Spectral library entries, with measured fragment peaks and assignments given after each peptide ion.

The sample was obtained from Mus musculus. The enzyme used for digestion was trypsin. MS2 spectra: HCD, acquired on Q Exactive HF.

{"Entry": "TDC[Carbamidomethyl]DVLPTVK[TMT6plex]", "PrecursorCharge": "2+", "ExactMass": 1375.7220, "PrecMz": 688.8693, "mz": [133.043, 168.356, 175.119, 185.056, 189.087, 215.103, 217.082, 230.170, 245.077, 276.065, 293.092, 300.083, 316.151, 337.226, 347.139, 359.101, 369.200, 375.134, 376.276, 377.111, 383.120, 391.092, 401.131, 429.126, 462.166, 474.129, 475.345, 484.227, 490.161, 492.140, 545.204, 546.186, 558.382, 560.203, 563.214, 573.198, 576.392, 586.376, 591.208, 597.311, 605.224, 629.419, 655.434, 659.267, 661.409, 672.442, 673.445, 676.298, 686.281, 704.294, 774.494, 775.497, 786.529, 885.597, 1000.625], "intensity": [0.06, 0.01, 0.01, 0.01, 0.01, 0.02, 0.04, 0.05, 0.01, 0.15, 0.01, 0.02, 0.01, 0.02, 0.04, 0.01, 0.05, 0.10, 0.17, 0.03, 0.02, 0.08, 0.04, 0.02, 0.02, 0.05, 0.10, 0.02, 0.03, 0.16, 0.01, 0.01, 0.01, 0.02, 0.05, 0.03, 0.06, 0.02, 0.08, 0.02, 0.02, 0.01, 0.03, 0.01, 0.02, 0.03, 1.00, 0.01, 0.02, 0.01, 0.02, 0.02, 0.23, 0.02, 0.02], "ion": ["immonium C(cam)", "", "", "", "a2", "int(DV)", "b2", "intact tag", "", "int(DC[Carbamidomethyl])", "", "", "", "", "", "b3-H2O", "", "int(C[Carbamidomethyl]DV)", "y1", "b3", "", "int(DC[Carbamidomethyl]D)", "", "", "", "b4-H2O", "y2", "", "int(DC[Carbamidomethyl]DV)", "b4", "", "", "y3-H2O", "", "a5", "b5-H2O", "y3", "", "b5", "", "", "", "y4-H2O", "", "", "", "y4", "a6", "b6-H2O", "b6", "", "", "y5", "y6", "y7"]}
Conf.: 99%